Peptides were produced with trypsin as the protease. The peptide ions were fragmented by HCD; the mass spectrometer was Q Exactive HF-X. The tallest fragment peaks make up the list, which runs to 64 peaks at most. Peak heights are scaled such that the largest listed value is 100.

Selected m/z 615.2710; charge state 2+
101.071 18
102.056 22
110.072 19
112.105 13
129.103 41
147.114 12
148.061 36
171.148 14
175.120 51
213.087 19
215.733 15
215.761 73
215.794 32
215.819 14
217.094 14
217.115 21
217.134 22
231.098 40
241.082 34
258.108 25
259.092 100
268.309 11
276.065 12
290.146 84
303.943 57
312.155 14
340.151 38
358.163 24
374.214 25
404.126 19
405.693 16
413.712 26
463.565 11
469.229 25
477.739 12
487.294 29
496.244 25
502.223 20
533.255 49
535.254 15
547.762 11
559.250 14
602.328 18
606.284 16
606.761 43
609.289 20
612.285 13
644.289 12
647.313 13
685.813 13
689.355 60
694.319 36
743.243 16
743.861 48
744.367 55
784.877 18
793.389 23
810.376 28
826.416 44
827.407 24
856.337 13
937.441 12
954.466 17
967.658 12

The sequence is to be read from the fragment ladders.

Given a precursor m/z of 615.2710 and a charge of 2+, the neutral mass equals 1228.527 Da.

The y-ion series, read from the C-terminus, with a start of 19.018 (water plus a proton):
y1 175.120: +156.102 = R
y3 374.214: +199.094 = a gap that may be A + Q (this step gives no order)
y4 487.294: +113.080 = L/I
y5 602.328: +115.034 = D
y6 689.355: +87.027 = S
y7 826.416: +137.061 = H
y8 954.466: +128.050 = Q
Spacing between the final y ion and MH+: 275.07 = a gap that may be C(+57.02) + D (this step gives no order)

Here is the b series, read from the N-terminus and starting from a proton (1.007):
b2 276.065: +275.058 = a gap that may be C(+57.02) + D (this step gives no order)
b3 404.126: +128.061 = Q
b? 743.243: +339.117 = a gap that this step does not resolve
b? 856.337: +113.094 = L/I
From the final b ion to the whole peptide (MH+ minus water): 355.19 = a gap that this step does not resolve

That gives [gap 275.058]QHSDL[gap 199.094]R; these steps do not settle the rest. Leu and Ile weigh the same, so both are written L.

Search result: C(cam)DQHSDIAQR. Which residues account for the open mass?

- C(cam)D: calculated 275.058, observed 275.058
- AQ: calculated 199.096, observed 199.094
Whole peptide: calculated 1228.525 Da, measured 1228.527.

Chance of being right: 0.99
Assignments: 175.120 = y1, 374.214 = y3, 487.294 = y4, 602.328 = y5, 689.355 = y6, 826.416 = y7, 413.712 = y7^2+, 954.466 = y8, 477.739 = y8^2+, 535.254 = y9^2+, 276.065 = b2, 404.126 = b3, 743.243 = b6, 856.337 = b7, 937.441 = y8-NH3, 469.229 = y8-NH3^2+, 606.761 = precursor-NH3^2+, 101.071 = imm(Q), 110.072 = imm(H)